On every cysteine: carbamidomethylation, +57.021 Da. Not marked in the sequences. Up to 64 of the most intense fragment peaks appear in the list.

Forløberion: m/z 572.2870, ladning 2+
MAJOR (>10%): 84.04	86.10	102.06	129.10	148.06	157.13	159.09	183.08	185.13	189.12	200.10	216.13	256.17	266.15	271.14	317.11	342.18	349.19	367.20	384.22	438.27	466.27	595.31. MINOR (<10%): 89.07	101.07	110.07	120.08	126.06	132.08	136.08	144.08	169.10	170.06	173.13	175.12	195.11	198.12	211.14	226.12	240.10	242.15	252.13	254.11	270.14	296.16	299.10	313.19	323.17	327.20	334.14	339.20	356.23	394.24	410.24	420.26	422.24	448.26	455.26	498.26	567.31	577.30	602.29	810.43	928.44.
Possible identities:
1. SKPPATVEWE (prob. 60%)
2. none of these (prob. 40%)
Assigned peaks: 84.04 [imm E-H2O] | 102.06 [imm E] | 148.06 [y1] | 159.09 [imm W] | 198.12 [b2-H2O] | 216.13 [b2] | 296.16 [b3-NH3] | 313.19 [b3] | 334.14 [y2] | 410.24 [b4] | 810.43 [b8] | 928.44 [y8]

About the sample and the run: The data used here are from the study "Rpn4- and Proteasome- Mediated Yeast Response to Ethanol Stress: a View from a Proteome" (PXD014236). The material is from Saccharomyces cerevisiae. Recorded for this sample: medium: YPD. Proteins were digested with trypsin. Spectrometer: Q Exactive HF.